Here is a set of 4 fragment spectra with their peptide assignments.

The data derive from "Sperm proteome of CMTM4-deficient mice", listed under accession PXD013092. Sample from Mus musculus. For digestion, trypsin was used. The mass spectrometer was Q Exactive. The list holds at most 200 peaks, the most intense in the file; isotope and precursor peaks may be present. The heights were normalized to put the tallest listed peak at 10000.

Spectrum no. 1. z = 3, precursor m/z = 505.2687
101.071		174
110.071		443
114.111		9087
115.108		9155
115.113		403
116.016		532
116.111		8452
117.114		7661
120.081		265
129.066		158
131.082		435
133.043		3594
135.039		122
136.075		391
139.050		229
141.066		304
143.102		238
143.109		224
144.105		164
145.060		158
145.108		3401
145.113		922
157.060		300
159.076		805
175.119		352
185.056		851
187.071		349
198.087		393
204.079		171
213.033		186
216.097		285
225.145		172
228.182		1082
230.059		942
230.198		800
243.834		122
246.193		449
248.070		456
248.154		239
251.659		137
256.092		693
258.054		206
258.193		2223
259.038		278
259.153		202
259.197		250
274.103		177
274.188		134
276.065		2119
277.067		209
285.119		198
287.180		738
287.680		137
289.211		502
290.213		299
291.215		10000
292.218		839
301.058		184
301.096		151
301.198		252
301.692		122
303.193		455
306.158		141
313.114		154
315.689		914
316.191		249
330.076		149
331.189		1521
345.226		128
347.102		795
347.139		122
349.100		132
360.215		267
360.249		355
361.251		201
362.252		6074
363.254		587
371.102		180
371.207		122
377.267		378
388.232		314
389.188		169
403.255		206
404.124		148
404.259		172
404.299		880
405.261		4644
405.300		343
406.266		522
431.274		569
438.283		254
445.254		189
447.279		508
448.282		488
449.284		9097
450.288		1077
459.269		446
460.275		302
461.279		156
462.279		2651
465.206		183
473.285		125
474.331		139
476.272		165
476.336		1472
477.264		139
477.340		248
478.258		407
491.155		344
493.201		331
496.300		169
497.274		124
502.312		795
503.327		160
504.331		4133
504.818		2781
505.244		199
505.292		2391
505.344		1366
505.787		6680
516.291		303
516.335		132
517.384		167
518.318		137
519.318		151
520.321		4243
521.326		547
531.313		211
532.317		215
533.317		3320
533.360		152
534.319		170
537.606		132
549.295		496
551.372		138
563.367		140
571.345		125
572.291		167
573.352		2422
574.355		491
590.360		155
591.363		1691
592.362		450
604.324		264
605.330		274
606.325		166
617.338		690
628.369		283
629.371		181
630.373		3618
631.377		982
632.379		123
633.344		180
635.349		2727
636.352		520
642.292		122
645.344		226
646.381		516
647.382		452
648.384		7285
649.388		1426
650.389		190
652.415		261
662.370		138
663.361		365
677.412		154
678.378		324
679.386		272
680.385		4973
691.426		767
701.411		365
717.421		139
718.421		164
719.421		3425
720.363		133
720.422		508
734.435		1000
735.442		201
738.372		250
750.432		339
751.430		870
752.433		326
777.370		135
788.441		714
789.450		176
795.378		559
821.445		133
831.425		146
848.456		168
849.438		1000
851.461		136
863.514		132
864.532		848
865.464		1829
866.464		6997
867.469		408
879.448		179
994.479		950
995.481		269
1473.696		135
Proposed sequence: (itraq4)-LFVSGAC(cam)DASAK(itraq4) (almost certain, 99%)
Mods: an iTRAQ 4-plex tag on the N-terminus, carbamidomethylation on C7 and an iTRAQ 4-plex tag on K12
Calculated monoisotopic mass: 1512.7850 Da
Backbone bonds with an ion: 10 of 11
Measured neutral mass: 1512.784 Da
Fragment assignments:
- 101.071: GA-CO internal
- 114.111: tag reporter
- 115.108: tag reporter
- 115.113: tag reporter
- 116.111: tag reporter
- 117.114: tag reporter
- 120.081: imm(F)
- 129.066: GA internal
- 131.082: AS-CO internal
- 133.043: imm(C(cam))
- 141.066: AS-H2O internal
- 145.060: SG internal
- 145.108: whole tag
- 159.076: AS internal
- 187.071: DA internal
- 198.087: SGA-H2O internal
- 216.097: SGA internal
- 225.145: y3(2+)
- 230.198: a1
- 248.070: C(cam)D-CO internal
- 251.659: y4-H2O(2+)
- 256.092: DAS-H2O internal
- 258.193: b1
- 259.197: b1 M+1
- 274.103: DAS internal
- 274.188: y1-NH3
- 276.065: C(cam)D internal
- 277.067: C(cam)D internal M+1
- 291.215: y1
- 292.218: y1 M+1
- 345.226: y2-NH3
- 347.102: AC(cam)D internal
- 362.252: y2
- 363.254: y2 M+1
- 377.267: a2
- 389.188: y6-H2O(2+)
- 404.124: GAC(cam)D internal
- 405.261: b2
- 406.266: b2 M+1
- 431.274: y3-H2O
- 449.284: y3
- 450.288: y3 M+1
- 476.336: a3
- 477.340: a3 M+1
- 502.312: y4-H2O
- 520.321: y4
- 521.326: y4 M+1
- 563.367: a4
- 573.352: b4-H2O
- 574.355: b4-H2O M+1
- 591.363: b4
- 592.362: b4 M+1
- 617.338: y5-H2O
- 630.373: b5-H2O
- 631.377: b5-H2O M+1
- 632.379: b5-H2O M+2
- 635.349: y5
- 636.352: y5 M+1
- 648.384: b5
- 649.388: b5 M+1
- 650.389: b5 M+2
- 691.426: a6
- 701.411: b6-H2O
- 719.421: b6
- 720.422: b6 M+1
- 777.370: y6-H2O
- 795.378: y6
- 851.461: a7
- 879.448: b7
- 994.479: b8
- 995.481: b8 M+1

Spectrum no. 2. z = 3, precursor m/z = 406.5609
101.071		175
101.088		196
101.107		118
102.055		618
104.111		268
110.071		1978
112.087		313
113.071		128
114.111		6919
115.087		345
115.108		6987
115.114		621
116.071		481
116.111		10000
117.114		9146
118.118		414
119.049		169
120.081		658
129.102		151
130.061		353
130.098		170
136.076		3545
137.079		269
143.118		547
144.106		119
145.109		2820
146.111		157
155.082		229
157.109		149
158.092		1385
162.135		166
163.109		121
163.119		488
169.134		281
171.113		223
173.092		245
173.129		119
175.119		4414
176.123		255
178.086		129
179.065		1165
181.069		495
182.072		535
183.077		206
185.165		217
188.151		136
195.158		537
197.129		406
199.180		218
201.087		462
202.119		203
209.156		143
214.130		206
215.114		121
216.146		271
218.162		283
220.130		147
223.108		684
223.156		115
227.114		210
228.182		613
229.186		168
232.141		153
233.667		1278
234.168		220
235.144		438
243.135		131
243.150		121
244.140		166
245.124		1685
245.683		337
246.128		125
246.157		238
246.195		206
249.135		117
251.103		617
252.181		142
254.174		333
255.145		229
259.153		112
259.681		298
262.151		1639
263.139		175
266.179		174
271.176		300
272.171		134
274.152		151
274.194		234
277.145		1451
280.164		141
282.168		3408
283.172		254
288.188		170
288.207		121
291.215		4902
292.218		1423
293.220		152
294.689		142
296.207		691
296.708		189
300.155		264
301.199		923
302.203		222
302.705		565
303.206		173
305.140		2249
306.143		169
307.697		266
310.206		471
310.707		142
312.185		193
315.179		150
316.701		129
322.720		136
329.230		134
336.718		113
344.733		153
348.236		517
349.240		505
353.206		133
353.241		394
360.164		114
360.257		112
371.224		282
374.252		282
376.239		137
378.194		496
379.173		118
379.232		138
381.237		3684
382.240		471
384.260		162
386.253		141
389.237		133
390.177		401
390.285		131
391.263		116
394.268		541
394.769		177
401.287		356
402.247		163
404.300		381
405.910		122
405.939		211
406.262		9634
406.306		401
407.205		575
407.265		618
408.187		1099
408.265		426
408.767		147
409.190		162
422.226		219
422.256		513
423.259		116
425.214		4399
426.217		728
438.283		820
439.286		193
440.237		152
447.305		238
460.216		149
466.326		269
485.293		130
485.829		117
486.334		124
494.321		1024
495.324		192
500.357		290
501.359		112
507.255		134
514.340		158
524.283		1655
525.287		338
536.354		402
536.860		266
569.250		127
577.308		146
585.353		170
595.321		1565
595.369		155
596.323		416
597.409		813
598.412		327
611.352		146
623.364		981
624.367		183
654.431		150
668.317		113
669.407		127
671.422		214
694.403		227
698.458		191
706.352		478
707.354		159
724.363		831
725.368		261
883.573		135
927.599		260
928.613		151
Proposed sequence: (itraq4)-HVIEAVYSR (highly likely, 90%)
Mods: an iTRAQ 4-plex tag on the N-terminus
Calculated monoisotopic mass: 1216.6686 Da
Backbone bonds with an ion: 8 of 8
Measured neutral mass: 1216.661 Da
Fragment assignments:
- 102.055: imm(E)
- 110.071: imm(H)
- 112.087: imm(R-NH3)
- 114.111: tag reporter
- 115.108: tag reporter
- 115.114: tag reporter
- 116.111: tag reporter
- 117.114: tag reporter
- 118.118: tag reporter M+1
- 136.076: imm(Y)
- 137.079: imm(Y) M+1
- 143.118: AV-CO internal
- 145.109: whole tag
- 146.111: whole tag M+1
- 157.109: y1-H2O
- 158.092: y1-NH3
- 171.113: AV internal
- 173.092: EA-CO internal
- 175.119: y1
- 176.123: y1 M+1
- 183.077: EA-H2O internal
- 201.087: EA internal
- 223.108: YS-CO internal
- 235.144: VY-CO internal
- 243.135: IE internal
- 244.140: y2-H2O
- 245.124: y2-NH3
- 246.128: y2-NH3 M+1
- 251.103: YS internal
- 254.174: a1
- 262.151: y2
- 263.139: VY internal
- 282.168: b1
- 283.172: b1 M+1
- 300.155: EAV internal
- 312.185: b4(2+)
- 353.241: a2
- 381.237: b2
- 382.240: b2 M+1
- 407.205: y3-H2O
- 408.187: y3-NH3
- 409.190: y3-NH3 M+1
- 425.214: y3
- 426.217: y3 M+1
- 466.326: a3
- 494.321: b3
- 495.324: b3 M+1
- 507.255: y4-NH3
- 524.283: y4
- 525.287: y4 M+1
- 577.308: y5-H2O
- 595.321: y5
- 595.369: a4
- 596.323: y5 M+1
- 623.364: b4
- 624.367: b4 M+1
- 694.403: b5
- 706.352: y6-H2O
- 707.354: y6-H2O M+1
- 724.363: y6
- 725.368: y6 M+1

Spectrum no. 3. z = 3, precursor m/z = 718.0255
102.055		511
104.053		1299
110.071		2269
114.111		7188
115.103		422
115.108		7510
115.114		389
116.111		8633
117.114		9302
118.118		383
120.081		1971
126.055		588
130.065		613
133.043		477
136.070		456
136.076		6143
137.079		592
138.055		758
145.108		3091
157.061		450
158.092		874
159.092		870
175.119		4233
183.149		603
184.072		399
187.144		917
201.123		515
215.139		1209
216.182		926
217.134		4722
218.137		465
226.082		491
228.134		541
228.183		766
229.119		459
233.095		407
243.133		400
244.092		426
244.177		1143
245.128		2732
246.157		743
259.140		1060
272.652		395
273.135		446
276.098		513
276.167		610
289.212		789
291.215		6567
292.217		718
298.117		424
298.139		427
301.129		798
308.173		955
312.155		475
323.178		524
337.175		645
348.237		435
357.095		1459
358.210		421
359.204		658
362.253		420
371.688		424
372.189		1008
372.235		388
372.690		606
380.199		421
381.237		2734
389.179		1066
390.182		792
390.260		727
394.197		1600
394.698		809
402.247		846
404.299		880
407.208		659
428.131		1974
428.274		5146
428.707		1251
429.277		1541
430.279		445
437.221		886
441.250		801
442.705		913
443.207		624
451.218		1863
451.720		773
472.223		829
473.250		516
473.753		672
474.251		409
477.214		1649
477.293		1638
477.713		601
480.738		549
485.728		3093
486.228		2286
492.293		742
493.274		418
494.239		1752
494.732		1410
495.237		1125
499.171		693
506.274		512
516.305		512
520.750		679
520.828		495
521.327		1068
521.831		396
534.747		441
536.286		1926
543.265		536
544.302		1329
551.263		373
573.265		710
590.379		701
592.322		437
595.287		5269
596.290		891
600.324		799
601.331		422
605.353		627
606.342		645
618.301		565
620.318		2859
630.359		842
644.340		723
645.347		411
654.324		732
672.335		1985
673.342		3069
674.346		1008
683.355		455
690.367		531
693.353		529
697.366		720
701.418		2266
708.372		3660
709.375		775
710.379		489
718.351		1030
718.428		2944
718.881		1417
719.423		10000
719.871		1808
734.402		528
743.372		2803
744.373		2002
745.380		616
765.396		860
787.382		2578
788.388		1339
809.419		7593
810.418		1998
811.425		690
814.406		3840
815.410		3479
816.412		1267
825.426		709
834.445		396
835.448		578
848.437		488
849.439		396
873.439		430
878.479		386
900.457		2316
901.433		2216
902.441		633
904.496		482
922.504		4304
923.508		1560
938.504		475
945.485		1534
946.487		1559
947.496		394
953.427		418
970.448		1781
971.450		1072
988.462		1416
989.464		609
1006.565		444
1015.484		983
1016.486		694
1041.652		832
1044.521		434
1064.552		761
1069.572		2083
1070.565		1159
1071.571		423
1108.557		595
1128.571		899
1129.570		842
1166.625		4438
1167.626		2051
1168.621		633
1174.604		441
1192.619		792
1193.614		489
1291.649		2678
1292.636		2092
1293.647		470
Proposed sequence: (itraq4)-DEPSVAAMVYPFTGDHK(itraq4) (almost certain, 99%)
Mods: an iTRAQ 4-plex tag on the N-terminus and an iTRAQ 4-plex tag on K17
Calculated monoisotopic mass: 2151.0550 Da
Backbone bonds with an ion: 11 of 16
Measured neutral mass: 2151.055 Da
Fragment assignments:
- 102.055: imm(E)
- 104.053: imm(M)
- 110.071: imm(H)
- 114.111: tag reporter
- 115.103: tag reporter
- 115.108: tag reporter
- 115.114: tag reporter
- 116.111: tag reporter
- 117.114: tag reporter
- 118.118: tag reporter M+1
- 120.081: imm(F)
- 136.076: imm(Y)
- 137.079: imm(Y) M+1
- 145.108: whole tag
- 291.215: y1
- 292.217: y1 M+1
- 389.179: b2
- 428.274: y2
- 429.277: y2 M+1
- 430.279: y2 M+2
- 473.250: y7(2+)
- 573.265: b4
- 600.324: y4
- 601.331: y4 M+1
- 644.340: a5
- 645.347: a5 M+1
- 654.324: b5-H2O
- 672.335: b5
- 683.355: y5-H2O
- 743.372: b6
- 744.373: b6 M+1
- 745.380: b6 M+2
- 814.406: b7
- 815.410: b7 M+1
- 816.412: b7 M+2
- 848.437: y6
- 849.439: y6 M+1
- 873.439: y15-H2O(2+)
- 945.485: y7
- 946.487: y7 M+1
- 947.496: y7 M+2
- 1044.521: b9
- 1108.557: y8

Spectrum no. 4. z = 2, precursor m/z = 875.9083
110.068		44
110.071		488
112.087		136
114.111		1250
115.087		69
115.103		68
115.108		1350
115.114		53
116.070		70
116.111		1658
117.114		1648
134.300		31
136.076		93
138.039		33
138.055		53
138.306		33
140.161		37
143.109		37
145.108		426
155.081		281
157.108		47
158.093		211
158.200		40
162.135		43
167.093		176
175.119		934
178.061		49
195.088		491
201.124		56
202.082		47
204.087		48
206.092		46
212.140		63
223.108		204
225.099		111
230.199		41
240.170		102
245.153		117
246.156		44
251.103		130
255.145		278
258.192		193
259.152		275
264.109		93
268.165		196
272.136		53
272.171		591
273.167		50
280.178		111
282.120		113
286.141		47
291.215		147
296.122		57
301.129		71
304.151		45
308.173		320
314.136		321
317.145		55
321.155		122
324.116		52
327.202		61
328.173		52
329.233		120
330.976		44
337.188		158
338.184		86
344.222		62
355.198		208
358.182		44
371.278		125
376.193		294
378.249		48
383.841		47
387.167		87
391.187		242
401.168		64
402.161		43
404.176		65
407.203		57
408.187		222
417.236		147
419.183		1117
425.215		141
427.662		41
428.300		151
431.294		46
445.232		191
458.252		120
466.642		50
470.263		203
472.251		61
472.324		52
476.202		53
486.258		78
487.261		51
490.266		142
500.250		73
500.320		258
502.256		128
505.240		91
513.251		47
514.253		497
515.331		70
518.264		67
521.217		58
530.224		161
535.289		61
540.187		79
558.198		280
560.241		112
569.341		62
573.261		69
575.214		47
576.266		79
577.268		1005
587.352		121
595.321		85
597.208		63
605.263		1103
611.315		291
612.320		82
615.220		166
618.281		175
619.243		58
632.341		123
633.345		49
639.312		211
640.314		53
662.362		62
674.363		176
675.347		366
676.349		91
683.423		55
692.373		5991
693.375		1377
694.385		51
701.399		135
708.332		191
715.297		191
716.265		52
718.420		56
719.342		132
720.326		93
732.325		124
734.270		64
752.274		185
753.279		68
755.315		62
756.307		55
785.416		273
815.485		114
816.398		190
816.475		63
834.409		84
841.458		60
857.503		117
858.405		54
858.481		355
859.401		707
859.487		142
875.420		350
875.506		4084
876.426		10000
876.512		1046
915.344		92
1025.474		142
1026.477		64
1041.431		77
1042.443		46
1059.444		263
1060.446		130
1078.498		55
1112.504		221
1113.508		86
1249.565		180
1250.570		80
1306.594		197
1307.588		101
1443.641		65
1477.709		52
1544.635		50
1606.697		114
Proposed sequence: (itraq4)-YHGHSMSDPGISYR (almost certain, 99%)
Mods: an iTRAQ 4-plex tag on the N-terminus
Calculated monoisotopic mass: 1749.8015 Da
Backbone bonds with an ion: 10 of 13
Measured neutral mass: 1749.802 Da
Fragment assignments:
- 110.071: imm(H)
- 112.087: imm(R-NH3)
- 114.111: tag reporter
- 115.103: tag reporter
- 115.108: tag reporter
- 115.114: tag reporter
- 116.111: tag reporter
- 117.114: tag reporter
- 136.076: imm(Y)
- 145.108: whole tag
- 155.081: PG internal
- 157.108: y1-H2O
- 158.093: y1-NH3
- 167.093: HG-CO internal
- 175.119: y1
- 195.088: HG internal
- 201.124: IS internal
- 223.108: SY-CO internal
- 225.099: HS internal
- 251.103: SY internal
- 264.109: GHS-H2O internal
- 268.165: PGI internal
- 280.178: a1
- 282.120: GHS internal
- 308.173: b1
- 321.155: y2-NH3
- 338.184: y2
- 355.198: PGIS internal
- 407.203: y3-H2O
- 408.187: y3-NH3
- 417.236: a2
- 425.215: y3
- 445.232: b2
- 502.256: b3
- 518.264: PGISY internal
- 521.217: b8-H2O(2+)
- 530.224: b8(2+)
- 595.321: y5
- 611.315: a4
- 612.320: a4 M+1
- 639.312: b4
- 640.314: b4 M+1
- 674.363: y6-H2O
- 675.347: y6-NH3
- 676.349: y6-NH3 M+1
- 692.373: y6
- 693.375: y6 M+1
- 708.332: b5-H2O
- 1025.474: y9
- 1026.477: y9 M+1
- 1041.431: b8-H2O
- 1042.443: b8-H2O M+1
- 1059.444: b8
- 1060.446: b8 M+1
- 1112.504: y10
- 1113.508: y10 M+1
- 1249.565: y11
- 1250.570: y11 M+1
- 1306.594: y12
- 1307.588: y12 M+1
- 1443.641: y13